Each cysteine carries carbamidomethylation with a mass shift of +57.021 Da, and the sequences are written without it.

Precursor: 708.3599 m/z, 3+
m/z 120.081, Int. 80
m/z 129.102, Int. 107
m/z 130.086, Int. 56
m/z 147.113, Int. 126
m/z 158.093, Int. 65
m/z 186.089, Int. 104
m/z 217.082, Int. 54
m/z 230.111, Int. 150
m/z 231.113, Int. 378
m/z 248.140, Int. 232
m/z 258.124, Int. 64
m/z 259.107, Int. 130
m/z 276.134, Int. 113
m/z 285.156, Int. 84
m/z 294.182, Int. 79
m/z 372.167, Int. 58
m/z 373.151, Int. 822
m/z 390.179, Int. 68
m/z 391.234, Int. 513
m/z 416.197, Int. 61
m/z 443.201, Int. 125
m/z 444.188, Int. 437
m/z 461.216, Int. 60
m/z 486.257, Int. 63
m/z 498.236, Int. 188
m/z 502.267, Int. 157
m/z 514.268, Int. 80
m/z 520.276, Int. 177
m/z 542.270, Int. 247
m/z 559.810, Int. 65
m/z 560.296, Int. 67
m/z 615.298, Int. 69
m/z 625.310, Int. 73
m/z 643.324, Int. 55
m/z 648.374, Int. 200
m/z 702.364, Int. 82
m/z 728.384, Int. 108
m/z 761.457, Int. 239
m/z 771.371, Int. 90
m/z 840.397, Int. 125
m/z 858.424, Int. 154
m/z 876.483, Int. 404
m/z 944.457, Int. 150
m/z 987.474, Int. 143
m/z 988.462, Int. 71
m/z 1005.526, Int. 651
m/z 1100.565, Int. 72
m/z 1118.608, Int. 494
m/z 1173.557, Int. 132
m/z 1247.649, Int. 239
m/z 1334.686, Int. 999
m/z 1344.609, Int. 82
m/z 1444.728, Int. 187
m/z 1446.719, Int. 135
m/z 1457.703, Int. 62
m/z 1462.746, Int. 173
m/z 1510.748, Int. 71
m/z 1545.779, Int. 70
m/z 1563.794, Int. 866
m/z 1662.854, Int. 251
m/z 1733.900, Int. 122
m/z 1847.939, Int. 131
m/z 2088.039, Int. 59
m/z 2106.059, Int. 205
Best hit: QFNAVTQSELEDLKEPFK (0.99)
Modifications: none | Formula: C95H147N23O32 | Error: -0.2 ppm | Backbone bonds with an ion: 16 of 17 | Neutral mass: 2122.058 Da
Peak annotations: 1334.686 y11+, 1563.794 y13+, 373.151 b3-NH3+, 1005.526 y8+, 391.234 y3+, 1118.608 y9+, 444.188 b4-NH3+, 876.483 y7+, 1662.854 y14+, 542.270 b5-H2O+, 761.457 y6+, 1247.649 y10+, 248.140 a2+, 648.374 y5+, 1444.728 y12-H2O+, 520.276 y4+, 1462.746 y12+, 502.267 y4-H2O+, 1847.939 y16+, 259.107 b2-NH3+, 147.113 y1+, 443.201 b4-H2O+, 1733.900 y15+, 276.134 b2+, 129.102 y1-H2O+, 186.089 int. NA, 285.156 int. NAV, 702.364 prec-H2O+++, 1344.609 b12-H2O+, 120.081 imm. F, 294.182 y2+, 1545.779 y13-H2O+, 390.179 b3+, 559.810 y9++, 158.093 int. NA-CO, 258.124 b2-H2O+, 486.257 int. EDLK, 1457.703 b13-H2O+, 461.216 b4+, 372.167 b3-H2O+, 130.086 y1-NH3+, 643.324 b6-H2O+, 217.082 int. SE

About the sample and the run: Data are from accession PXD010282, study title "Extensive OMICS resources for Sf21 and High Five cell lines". Species listed for the study: Spodoptera frugiperda and Trichoplusia ni. Enzyme: trypsin. Where isotope peaks gave a fragment's charge, it was converted to its singly charged m/z.